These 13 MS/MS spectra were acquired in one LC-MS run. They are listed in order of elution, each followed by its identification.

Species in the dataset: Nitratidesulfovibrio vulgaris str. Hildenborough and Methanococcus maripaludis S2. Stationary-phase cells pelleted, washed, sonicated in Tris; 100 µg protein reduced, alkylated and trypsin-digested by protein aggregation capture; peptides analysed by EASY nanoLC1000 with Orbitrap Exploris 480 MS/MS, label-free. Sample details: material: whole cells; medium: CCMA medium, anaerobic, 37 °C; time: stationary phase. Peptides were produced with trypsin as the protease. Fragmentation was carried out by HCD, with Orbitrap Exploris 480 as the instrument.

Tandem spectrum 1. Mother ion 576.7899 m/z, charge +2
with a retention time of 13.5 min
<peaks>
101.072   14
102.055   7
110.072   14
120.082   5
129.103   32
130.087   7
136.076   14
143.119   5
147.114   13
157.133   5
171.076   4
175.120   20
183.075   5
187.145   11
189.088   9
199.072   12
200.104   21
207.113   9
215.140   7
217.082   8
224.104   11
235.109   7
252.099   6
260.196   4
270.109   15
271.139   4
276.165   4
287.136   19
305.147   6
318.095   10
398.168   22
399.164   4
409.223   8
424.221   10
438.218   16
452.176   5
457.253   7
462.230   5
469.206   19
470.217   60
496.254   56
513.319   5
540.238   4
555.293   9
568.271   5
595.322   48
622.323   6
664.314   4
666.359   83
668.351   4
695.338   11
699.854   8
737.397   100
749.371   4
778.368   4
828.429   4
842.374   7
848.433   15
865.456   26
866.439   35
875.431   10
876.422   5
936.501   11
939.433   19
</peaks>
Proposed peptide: ESAQAAVSYAR
Match confidence: almost certain
Explained intensity: 59%
Annotated peaks: 101.072 is Imm-Q, 102.055 is a1, 136.076 is Imm-Y, 175.120 is y1, 189.088 is a2, 199.072 is b2-H2O, 200.104 is int AQ, 207.113 is int YA-CO, 217.082 is b2, 235.109 is int YA, 270.109 is b3-H2O, 271.139 is int AQA, 287.136 is int SAQ, 398.168 is b4-H2O, 409.223 is y3, 469.206 is b5-H2O, 496.254 is y4, 540.238 is b6-H2O, 568.271 is precursor-NH3 2+, 595.322 is y5, 666.359 is y6, 737.397 is y7, 848.433 is y8-NH3, 865.456 is y8, 936.501 is y9

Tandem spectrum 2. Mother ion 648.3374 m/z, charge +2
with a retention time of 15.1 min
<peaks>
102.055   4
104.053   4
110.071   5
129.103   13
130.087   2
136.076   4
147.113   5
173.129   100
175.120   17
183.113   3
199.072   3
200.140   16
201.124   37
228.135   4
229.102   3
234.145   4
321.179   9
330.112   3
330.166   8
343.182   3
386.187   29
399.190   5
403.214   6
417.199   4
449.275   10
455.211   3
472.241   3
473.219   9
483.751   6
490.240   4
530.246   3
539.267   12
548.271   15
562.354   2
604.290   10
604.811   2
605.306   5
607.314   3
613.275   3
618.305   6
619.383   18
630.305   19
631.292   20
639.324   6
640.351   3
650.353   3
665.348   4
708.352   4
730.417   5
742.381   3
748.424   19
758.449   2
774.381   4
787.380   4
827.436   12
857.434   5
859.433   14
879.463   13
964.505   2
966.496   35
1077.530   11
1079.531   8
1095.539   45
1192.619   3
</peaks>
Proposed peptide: SIESMEGLKSSK
Match confidence: highly likely
Explained intensity: 61%
Annotated peaks: 102.055 is Imm-E, 104.053 is Imm-M, 129.103 is y1-H2O, 130.087 is y1-NH3, 147.113 is y1, 173.129 is a2, 183.113 is b2-H2O, 201.124 is b2, 234.145 is y2, 321.179 is y3, 330.166 is b3, 399.190 is b4-H2O, 417.199 is b4, 449.275 is y4, 483.751 is y9 2+, 539.267 is y10-H2O 2+, 548.271 is y10 2+, 562.354 is y5, 604.811 is y11 2+, 619.383 is y6, 639.324 is precursor-H2O 2+, 730.417 is y7-H2O, 748.424 is y7, 879.463 is y8, 966.496 is y9, 1077.530 is y10-H2O, 1095.539 is y10
Probably co-isolated: NIGIM(+15.99)AHIDAGKTTTTER (3+, m/z 649.00): 175.120 is y1, 228.135 is b2, 708.352 is y6, 964.505 is y9, 1079.531 is y10, 1192.619 is y11

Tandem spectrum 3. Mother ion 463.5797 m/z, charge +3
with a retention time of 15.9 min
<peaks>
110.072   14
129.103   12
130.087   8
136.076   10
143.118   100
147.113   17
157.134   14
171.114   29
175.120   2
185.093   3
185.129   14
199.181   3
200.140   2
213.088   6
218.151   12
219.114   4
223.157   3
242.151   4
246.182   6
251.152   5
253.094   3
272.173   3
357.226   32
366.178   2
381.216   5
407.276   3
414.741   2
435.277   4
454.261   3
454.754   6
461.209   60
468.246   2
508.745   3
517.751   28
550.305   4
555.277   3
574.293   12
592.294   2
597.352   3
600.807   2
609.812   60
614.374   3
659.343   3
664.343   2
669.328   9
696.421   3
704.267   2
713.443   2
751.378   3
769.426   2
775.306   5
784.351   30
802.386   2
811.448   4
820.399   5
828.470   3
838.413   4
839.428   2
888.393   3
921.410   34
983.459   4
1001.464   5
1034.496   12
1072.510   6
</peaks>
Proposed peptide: AVALLHDNSSYAK
Match confidence: almost certain
Explained intensity: 78%
Annotated peaks: 110.072 is Imm-H, 129.103 is y1-H2O, 130.087 is y1-NH3, 136.076 is Imm-Y, 143.118 is a2, 147.113 is y1, 157.134 is int AL-CO, 171.114 is b2, 185.129 is int AL, 200.140 is y2-H2O, 218.151 is y2, 223.157 is int LH-CO, 242.151 is b3, 251.152 is int LH, 253.094 is int HD, 366.178 is int LHD, 381.216 is y3, 461.209 is y8 2+, 468.246 is y4, 508.745 is y9-H2O 2+, 517.751 is y9 2+, 555.277 is y5, 574.293 is y10 2+, 600.807 is y11-H2O 2+, 609.812 is y11 2+, 659.343 is y12 2+, 669.328 is y6, 784.351 is y7, 921.410 is y8, 1034.496 is y9

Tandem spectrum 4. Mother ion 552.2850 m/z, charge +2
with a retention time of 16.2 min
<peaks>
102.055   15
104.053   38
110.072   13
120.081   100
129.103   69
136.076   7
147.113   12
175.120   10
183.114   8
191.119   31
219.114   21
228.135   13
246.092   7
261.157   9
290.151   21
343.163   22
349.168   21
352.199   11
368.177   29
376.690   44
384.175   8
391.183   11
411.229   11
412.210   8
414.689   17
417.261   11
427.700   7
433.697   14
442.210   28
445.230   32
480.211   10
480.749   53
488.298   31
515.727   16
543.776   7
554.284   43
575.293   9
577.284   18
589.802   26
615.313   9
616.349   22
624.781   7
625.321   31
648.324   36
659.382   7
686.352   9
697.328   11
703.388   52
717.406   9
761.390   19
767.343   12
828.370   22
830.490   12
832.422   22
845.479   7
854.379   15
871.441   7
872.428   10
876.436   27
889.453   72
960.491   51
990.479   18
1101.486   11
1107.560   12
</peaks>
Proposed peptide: LNDLASVDEK
Match confidence: highly likely
Explained intensity: 18%
Annotated peaks: 102.055 is Imm-E, 129.103 is y1-H2O, 147.113 is y1, 228.135 is b2, 343.163 is b3, 391.183 is y3, 543.776 is precursor-NH3 2+, 577.284 is y5, 648.324 is y6, 876.436 is y8, 990.479 is y9
Probably co-isolated: SKTHENMMAAFAGESQANRK (4+, m/z 552.77): 417.261 is y3, 488.298 is y4, 697.328 is b6, 703.388 is y6, 828.370 is b7, 889.453 is y8, 960.491 is y9, 1101.486 is b10, 1107.560 is y10

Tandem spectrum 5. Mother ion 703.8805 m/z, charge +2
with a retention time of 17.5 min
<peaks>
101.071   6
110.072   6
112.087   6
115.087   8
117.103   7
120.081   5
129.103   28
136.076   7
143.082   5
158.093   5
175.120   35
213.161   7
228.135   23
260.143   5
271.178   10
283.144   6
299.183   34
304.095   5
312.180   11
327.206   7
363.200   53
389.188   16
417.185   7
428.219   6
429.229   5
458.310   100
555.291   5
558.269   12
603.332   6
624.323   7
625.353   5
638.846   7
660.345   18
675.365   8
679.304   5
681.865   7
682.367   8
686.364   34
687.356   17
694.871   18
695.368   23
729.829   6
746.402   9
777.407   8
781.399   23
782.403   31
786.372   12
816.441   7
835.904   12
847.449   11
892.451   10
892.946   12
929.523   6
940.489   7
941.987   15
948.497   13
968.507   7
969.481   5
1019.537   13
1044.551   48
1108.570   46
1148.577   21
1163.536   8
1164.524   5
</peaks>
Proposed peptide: AARPAYSVLDTSR
Match confidence: almost certain
Explained intensity: 34%
Annotated peaks: 112.087 is Imm-R-NH3, 115.087 is a2, 136.076 is Imm-Y, 143.082 is b2, 158.093 is y1-NH3, 175.120 is y1, 299.183 is b3, 363.200 is y3, 624.323 is y11-NH3 2+, 694.871 is precursor-H2O 2+, 695.368 is precursor-NH3 2+, 777.407 is y7, 816.441 is b8, 929.523 is b9, 1044.551 is b10, 1108.570 is y10

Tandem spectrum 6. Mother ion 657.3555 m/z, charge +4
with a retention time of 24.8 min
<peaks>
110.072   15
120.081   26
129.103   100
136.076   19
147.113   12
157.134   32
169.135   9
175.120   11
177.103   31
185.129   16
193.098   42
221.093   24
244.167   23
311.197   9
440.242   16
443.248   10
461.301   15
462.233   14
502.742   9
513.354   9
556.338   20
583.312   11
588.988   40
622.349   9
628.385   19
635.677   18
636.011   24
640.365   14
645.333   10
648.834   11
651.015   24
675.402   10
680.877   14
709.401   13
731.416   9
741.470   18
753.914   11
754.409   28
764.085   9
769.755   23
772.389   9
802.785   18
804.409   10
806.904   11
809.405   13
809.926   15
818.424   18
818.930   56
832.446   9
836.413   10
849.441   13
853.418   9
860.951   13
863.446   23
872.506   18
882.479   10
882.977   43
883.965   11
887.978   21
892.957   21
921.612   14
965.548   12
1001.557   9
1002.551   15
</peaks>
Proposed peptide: GYVDVANKMEAVGKQDPSVIKLHK
Match confidence: highly likely
Explained intensity: 25%
Annotated peaks: 110.072 is Imm-H, 129.103 is y1-H2O, 136.076 is Imm-Y, 147.113 is y1, 193.098 is a2, 221.093 is b2, 461.301 is y8 2+, 675.402 is y12 2+, 731.416 is y20 3+, 769.755 is y21 3+, 802.785 is y22 3+, 853.418 is b16 2+
Probably co-isolated: GFKEFKETEMIDRLPK (3+, m/z 656.68): 244.167 is y2, 462.233 is b4, 513.354 is y4, 628.385 is y5, 741.470 is y6, 872.506 is y7

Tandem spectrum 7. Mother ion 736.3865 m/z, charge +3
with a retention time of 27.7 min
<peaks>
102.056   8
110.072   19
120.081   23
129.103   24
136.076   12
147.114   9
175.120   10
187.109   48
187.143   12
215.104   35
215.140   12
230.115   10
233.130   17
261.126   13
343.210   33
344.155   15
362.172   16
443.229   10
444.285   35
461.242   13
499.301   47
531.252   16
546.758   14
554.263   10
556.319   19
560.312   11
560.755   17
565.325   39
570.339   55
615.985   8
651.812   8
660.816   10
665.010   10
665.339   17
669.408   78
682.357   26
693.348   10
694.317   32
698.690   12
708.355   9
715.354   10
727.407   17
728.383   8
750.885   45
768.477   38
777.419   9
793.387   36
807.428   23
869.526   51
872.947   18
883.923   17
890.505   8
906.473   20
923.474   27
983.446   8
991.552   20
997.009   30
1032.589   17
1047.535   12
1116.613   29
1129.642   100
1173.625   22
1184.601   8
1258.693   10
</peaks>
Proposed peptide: LTFTMIHNWGENVHVRPR
Match confidence: highly likely
Explained intensity: 22%
Annotated peaks: 102.056 is Imm-E, 110.072 is Imm-H, 120.081 is Imm-F, 175.120 is y1, 187.143 is a2, 215.140 is b2, 615.985 is y15 3+, 665.010 is y16 3+, 665.339 is y16 3+ iso1, 682.357 is y11 2+, 698.690 is y17 3+, 750.885 is y12 2+, 807.428 is y13 2+, 872.947 is y14 2+, 923.474 is y15 2+, 997.009 is y16 2+, 1047.535 is y17 2+
Probably co-isolated: SGEVGHSLDTHVTLFADPSLK (3+, m/z 737.38): 147.114 is y1, 444.285 is y4, 777.419 is y7, 890.505 is y8, 983.446 is b10, 991.552 is y9

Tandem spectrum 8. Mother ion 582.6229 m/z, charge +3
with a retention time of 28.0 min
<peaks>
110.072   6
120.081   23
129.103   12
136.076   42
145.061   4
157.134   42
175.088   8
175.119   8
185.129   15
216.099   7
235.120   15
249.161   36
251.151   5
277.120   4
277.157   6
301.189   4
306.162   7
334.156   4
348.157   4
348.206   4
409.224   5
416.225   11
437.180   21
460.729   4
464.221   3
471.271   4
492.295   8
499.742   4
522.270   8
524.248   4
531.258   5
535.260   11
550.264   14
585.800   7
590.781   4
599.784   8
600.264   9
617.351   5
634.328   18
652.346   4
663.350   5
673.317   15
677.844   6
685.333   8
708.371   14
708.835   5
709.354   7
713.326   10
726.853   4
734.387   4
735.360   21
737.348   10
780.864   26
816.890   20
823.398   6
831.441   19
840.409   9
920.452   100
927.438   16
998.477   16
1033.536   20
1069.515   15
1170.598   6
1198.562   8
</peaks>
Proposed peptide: LYDSPHLPDSEAVFR
Match confidence: almost certain
Explained intensity: 53%
Annotated peaks: 110.072 is Imm-H, 120.081 is Imm-F, 136.076 is Imm-Y, 175.119 is y1, 235.120 is int PH, 249.161 is a2, 251.151 is int HL, 277.157 is b2, 348.206 is int PHL, 437.180 is int DSPH, 460.729 is y8 2+, 492.295 is y4, 585.800 is y10 2+, 634.328 is y11 2+, 677.844 is y12 2+, 685.333 is a6, 708.371 is y6, 713.326 is b6, 735.360 is y13 2+, 816.890 is y14 2+, 823.398 is y7, 920.452 is y8, 1033.536 is y9, 1170.598 is y10
Probably co-isolated: ALSGAFEAASGMKDFSR (3+, m/z 582.28): 185.129 is b2, 409.224 is y3, 524.248 is y4, 652.346 is y5, 840.409 is y7, 927.438 is y8, 998.477 is y9, 1069.515 is y10, 1198.562 is y11

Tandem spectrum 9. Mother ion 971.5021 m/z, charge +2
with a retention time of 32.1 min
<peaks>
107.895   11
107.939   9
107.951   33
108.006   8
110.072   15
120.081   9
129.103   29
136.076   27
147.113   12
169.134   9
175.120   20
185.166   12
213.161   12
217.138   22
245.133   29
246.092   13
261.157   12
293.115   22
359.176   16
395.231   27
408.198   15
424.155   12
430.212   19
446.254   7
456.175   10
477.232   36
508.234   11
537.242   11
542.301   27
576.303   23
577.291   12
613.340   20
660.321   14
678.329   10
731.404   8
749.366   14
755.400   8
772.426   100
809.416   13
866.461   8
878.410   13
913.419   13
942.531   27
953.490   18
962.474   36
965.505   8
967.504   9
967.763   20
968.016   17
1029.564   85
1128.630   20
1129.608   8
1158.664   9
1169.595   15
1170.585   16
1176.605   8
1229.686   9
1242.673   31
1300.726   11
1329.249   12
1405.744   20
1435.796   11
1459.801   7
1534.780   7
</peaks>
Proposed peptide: IMYEYNVSGLPVVSENK
Match confidence: highly likely
Explained intensity: 49%
Annotated peaks: 129.103 is y1-H2O, 136.076 is Imm-Y, 147.113 is y1, 217.138 is a2, 245.133 is b2, 261.157 is y2, 293.115 is int YE, 408.198 is b3, 424.155 is int MYE, 477.232 is y4, 537.242 is b4, 576.303 is y5, 755.400 is y7-NH3, 772.426 is y7, 913.419 is b7, 942.531 is y9, 1029.564 is y10, 1128.630 is y11, 1242.673 is y12, 1405.744 is y13, 1534.780 is y14

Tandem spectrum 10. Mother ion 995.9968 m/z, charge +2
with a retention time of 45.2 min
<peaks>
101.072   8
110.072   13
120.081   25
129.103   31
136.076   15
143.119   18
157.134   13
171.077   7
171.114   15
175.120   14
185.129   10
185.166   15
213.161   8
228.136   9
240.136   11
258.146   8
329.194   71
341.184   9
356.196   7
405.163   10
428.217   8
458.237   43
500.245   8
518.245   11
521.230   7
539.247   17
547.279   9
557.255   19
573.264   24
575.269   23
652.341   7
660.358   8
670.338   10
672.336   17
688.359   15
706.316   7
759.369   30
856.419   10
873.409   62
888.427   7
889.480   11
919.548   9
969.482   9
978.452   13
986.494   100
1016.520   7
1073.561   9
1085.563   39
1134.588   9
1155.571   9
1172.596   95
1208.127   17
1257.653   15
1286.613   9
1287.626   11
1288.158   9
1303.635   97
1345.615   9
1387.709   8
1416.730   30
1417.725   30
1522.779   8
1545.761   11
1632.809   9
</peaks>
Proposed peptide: GISTSEIMSVLNSVDEPGR
Match confidence: almost certain
Explained intensity: 72%
Annotated peaks: 143.119 is a2, 171.114 is b2, 175.120 is y1, 185.166 is int VL-CO, 213.161 is int VL, 228.136 is int LN, 240.136 is b3-H2O, 258.146 is b3, 329.194 is y3, 341.184 is b4-H2O, 405.163 is int STSE, 428.217 is b5-H2O, 458.237 is y4, 557.255 is b6-H2O, 573.264 is y5, 575.269 is b6, 660.358 is a7, 670.338 is b7-H2O, 672.336 is y6, 688.359 is b7, 759.369 is y7, 873.409 is y8, 986.494 is y9, 1085.563 is y10, 1155.571 is y11-NH3, 1172.596 is y11, 1286.613 is y12-NH3, 1287.626 is y12-NH3 iso1, 1303.635 is y12, 1416.730 is y13, 1417.725 is y13 iso1, 1545.761 is y14, 1632.809 is y15

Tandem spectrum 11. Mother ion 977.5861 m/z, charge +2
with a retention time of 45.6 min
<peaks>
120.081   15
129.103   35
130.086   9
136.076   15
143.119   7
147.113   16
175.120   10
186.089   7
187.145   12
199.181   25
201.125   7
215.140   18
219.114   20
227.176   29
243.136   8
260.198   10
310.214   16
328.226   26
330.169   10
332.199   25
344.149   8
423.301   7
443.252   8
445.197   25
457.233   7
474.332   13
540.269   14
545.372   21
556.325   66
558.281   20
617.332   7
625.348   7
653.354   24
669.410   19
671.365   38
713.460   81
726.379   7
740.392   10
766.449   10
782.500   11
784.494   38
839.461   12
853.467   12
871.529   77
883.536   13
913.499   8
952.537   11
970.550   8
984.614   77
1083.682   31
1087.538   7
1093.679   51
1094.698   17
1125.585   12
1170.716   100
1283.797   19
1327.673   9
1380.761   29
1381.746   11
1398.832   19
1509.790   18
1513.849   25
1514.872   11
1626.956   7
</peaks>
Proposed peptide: ILTLDDISVISAPAATIIK
Match confidence: almost certain
Explained intensity: 65%
Annotated peaks: 129.103 is y1-H2O, 130.086 is y1-NH3, 147.113 is y1, 187.145 is int LT-CO, 199.181 is a2, 201.125 is int IS, 215.140 is int LT, 227.176 is b2, 260.198 is y2, 310.214 is b3-H2O, 328.226 is b3, 330.169 is int TLD, 344.149 is int LDD, 423.301 is b4-H2O, 443.252 is int LTLD, 445.197 is int TLDD, 457.233 is int LDDI, 474.332 is y4, 545.372 is y5, 653.354 is b6-H2O, 671.365 is b6, 713.460 is y7, 784.494 is y8, 853.467 is b8-H2O, 871.529 is y9, 952.537 is b9-H2O, 970.550 is b9, 984.614 is y10, 1083.682 is y11, 1170.716 is y12, 1283.797 is y13, 1398.832 is y14, 1513.849 is y15, 1626.956 is y16

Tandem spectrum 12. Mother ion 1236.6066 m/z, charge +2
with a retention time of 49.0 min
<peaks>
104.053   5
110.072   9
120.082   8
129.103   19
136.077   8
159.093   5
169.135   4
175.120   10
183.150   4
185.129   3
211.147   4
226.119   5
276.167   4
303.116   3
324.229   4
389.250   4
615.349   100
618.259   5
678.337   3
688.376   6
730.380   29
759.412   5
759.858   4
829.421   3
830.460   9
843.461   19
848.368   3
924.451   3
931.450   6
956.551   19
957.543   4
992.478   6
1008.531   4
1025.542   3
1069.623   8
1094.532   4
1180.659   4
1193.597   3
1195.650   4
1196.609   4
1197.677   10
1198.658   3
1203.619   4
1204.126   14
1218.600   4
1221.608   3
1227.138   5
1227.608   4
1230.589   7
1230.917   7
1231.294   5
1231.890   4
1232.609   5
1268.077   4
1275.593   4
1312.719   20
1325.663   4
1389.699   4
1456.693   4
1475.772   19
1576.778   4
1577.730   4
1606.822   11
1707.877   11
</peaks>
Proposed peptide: LGMNSDFTMYDQLLLDPELTR
Match confidence: almost certain
Explained intensity: 58%
Annotated peaks: 104.053 is Imm-M, 120.082 is Imm-F, 136.077 is Imm-Y, 175.120 is y1, 276.167 is y2, 303.116 is int GMN, 389.250 is y3, 615.349 is y5, 618.259 is b6, 730.380 is y6, 843.461 is y7, 848.368 is b8-H2O, 956.551 is y8, 1069.623 is y9, 1180.659 is y10-NH3, 1197.677 is y10, 1227.608 is precursor-H2O 2+, 1312.719 is y11, 1475.772 is y12, 1606.822 is y13, 1707.877 is y14

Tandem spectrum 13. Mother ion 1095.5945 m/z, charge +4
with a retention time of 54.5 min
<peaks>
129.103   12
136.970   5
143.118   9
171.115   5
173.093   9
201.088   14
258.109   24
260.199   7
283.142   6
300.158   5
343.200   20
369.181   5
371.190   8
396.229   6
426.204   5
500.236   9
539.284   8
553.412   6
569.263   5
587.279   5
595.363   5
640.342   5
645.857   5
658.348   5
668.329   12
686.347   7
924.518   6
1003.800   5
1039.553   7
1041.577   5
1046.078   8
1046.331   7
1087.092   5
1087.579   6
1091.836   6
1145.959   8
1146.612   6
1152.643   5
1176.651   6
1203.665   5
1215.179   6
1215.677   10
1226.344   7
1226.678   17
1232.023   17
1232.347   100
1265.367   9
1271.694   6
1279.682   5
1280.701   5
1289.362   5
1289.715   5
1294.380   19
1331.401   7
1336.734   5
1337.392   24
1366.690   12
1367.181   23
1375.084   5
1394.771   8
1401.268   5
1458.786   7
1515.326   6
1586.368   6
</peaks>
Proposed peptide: AEGIESVPANLKAALDELENNSVLKDALGKHIFENFIEIK
Match confidence: highly likely
Explained intensity: 36%
Annotated peaks: 129.103 is y1-H2O, 173.093 is a2, 201.088 is b2, 258.109 is b3, 260.199 is y2, 283.142 is int PAN, 300.158 is int EGI, 343.200 is a4, 371.190 is b4, 396.229 is int PANL, 500.236 is b5, 569.263 is b6-H2O, 587.279 is b6, 595.363 is int PANLKA, 658.348 is a7, 668.329 is b7-H2O, 686.347 is b7, 1039.553 is y8, 1152.643 is y9, 1215.179 is y21 2+, 1215.677 is y21 2+ iso1, 1232.023 is y33 3+, 1271.694 is y10-H2O, 1279.682 is y22 2+, 1280.701 is b13, 1289.715 is y10